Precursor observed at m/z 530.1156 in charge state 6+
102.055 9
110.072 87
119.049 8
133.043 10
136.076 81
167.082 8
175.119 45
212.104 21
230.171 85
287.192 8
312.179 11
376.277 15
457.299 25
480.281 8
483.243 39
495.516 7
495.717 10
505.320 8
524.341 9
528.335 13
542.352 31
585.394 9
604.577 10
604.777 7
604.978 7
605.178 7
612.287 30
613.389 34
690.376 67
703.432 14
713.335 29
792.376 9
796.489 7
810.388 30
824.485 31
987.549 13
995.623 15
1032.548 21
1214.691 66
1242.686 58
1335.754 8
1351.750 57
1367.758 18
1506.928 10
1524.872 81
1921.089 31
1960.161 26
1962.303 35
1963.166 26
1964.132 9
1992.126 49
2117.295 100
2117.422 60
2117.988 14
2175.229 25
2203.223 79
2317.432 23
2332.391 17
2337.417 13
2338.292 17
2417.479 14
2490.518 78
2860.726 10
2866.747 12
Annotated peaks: [(110.072, "imm(H)"), (230.171, "intact tag"), (136.076, "imm(Y)"), (2203.223, "b17+"), (690.376, "b11++"), (1214.691, "a10+"), (1242.686, "b10+"), (1992.126, "b15+"), (175.119, "y1+"), (483.243, "y4+"), (613.389, "int. PSK[+229.1629]A"), (1921.089, "b14+"), (542.352, "int. PSK[+229.1629]"), (824.485, "int. PSK[+229.1629]APN"), (612.287, "y5+"), (810.388, "y7+"), (713.335, "y6+"), (457.299, "b3+"), (2175.229, "a17+"), (1032.548, "b8+"), (212.104, "int. PN"), (528.335, "b4+"), (312.179, "y2+"), (133.043, "imm(C(cam))"), (524.341, "int. PSK[+229.1629]-H2O"), (1964.132, "a15+"), (102.055, "imm(E)"), (792.376, "y7-H2O+"), (287.192, "b1+")]
Suggested sequence: [+229.1629]-GLGAC[+57.0215]TSRPIHPSK[+229.1629]APNYPTEGNHR
Confidence: near certain
Mods: a TMT 6/10/11-plex tag on the N-terminus, carbamidomethylation on C5 and a TMT 6/10/11-plex tag on K14
Share of listed intensity explained: 57%
Bonds covered: 15 of 24
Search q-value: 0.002
Protein: NIF3-like protein 1 (NIF3L1, Q9GZT8)
Protein positions: 144-168
Precursor neutral mass: 3174.650 Da

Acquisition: Source organism: Homo sapiens. Sample conditions: strain: iPSC line with NKX2-1 GFP and SFTPC tdTomato reporters; material: iPSC-derived alveolar epithelial type 2 cells; genotype: doxycycline-inducible KRAS G12D in AAVS1; extract: whole proteome; tmt mix: doxycycline vs vehicle. Protein digestion was performed with trypsin. Spectrometer: Q Exactive HF-X. The peak lists were processed by MaxQuant, which moves fragments of known charge to their 1+ m/z.